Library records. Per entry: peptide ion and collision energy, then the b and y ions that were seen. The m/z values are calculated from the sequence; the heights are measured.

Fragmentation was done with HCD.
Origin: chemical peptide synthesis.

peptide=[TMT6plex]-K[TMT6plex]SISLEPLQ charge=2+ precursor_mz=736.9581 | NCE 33
147.076	450 y1
260.160	190 y2
357.213	650 y3
437.792	160 b4(2+)
486.256	30 y4
494.334	200 b5(2+)
558.855	1000 b6(2+)
587.428	70 b1
607.381	680 b7(2+)
663.924	380 b8(2+)
674.460	30 b2
787.544	60 b3
874.576	70 b4
987.660	90 b5
1116.703	410 b6
1326.840	30 b8

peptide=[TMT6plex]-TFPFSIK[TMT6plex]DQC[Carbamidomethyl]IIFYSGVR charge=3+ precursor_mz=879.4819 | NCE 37
175.119	872 y1
274.187	35 y2
331.218	896 b1
418.241	186 y4
478.286	791 b2
575.339	58 b3
581.304	198 y5
640.394	267 b7(2+)
697.908	640 b8(2+)
722.407	174 b4
728.373	360 y6
761.937	174 b9(2+)
809.440	221 b5
841.457	372 y7
841.952	465 b10(2+)
857.961	140 y12(2+)
898.495	337 b11(2+)
914.503	163 y13(2+)
922.524	140 b6
954.541	209 y8
955.036	349 b12(2+)
958.019	151 y14(2+)
1028.571	174 b13(2+)
1031.553	105 y15(2+)
1080.080	732 y16(2+)
1110.102	35 b14(2+)
1114.571	221 y9
1153.618	326 b15(2+)
1182.129	47 b16(2+)
1231.663	233 b17(2+)
1242.630	1000 y10
1357.657	326 y11
1714.915	81 y12

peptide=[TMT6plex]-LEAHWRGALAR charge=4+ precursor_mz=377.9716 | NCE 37
175.119	440 y1
246.156	210 y2
322.204	120 y6(2+)
322.851	250 y8(3+)
340.700	40 b4(2+)
341.529	20 b6(3+)
343.254	660 b1
346.530	20 y9(3+)
359.240	120 y3
360.536	10 b7(3+)
384.215	30 b8(3+)
415.243	1000 y7(2+)
430.277	60 y4
433.740	10 b5(2+)
472.297	910 b2
483.773	290 y8(2+)
487.299	320 y5
511.790	20 b6(2+)
519.291	110 y9(2+)
540.301	20 b7(2+)
543.334	300 b3
575.820	40 b8(2+)
583.812	90 y10(2+)
680.393	70 b4

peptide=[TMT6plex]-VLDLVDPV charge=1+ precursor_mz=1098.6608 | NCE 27
215.139	10 y2
329.239	50 b1
442.323	60 b2
557.350	180 b3
670.434	160 b4
769.502	280 b5
884.529	1000 b6
981.582	20 b7

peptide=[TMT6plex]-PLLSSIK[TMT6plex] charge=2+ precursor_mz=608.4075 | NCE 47
327.223	110 b1
376.276	810 y1
440.307	1000 b2
489.360	240 y2
553.391	420 b3
576.392	260 y3
640.423	270 b4
663.424	360 y4
727.455	140 b5
776.508	130 y5
840.539	20 b6
889.592	20 y6

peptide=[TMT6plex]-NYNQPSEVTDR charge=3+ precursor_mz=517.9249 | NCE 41
175.119	710 y1
290.146	80 y2
391.194	130 y3
402.198	30 y7(2+)
490.262	280 y4
507.276	1000 b2
619.305	150 y5
621.319	190 b3
706.337	290 y6
749.378	40 b4
803.389	720 y7
931.448	30 y8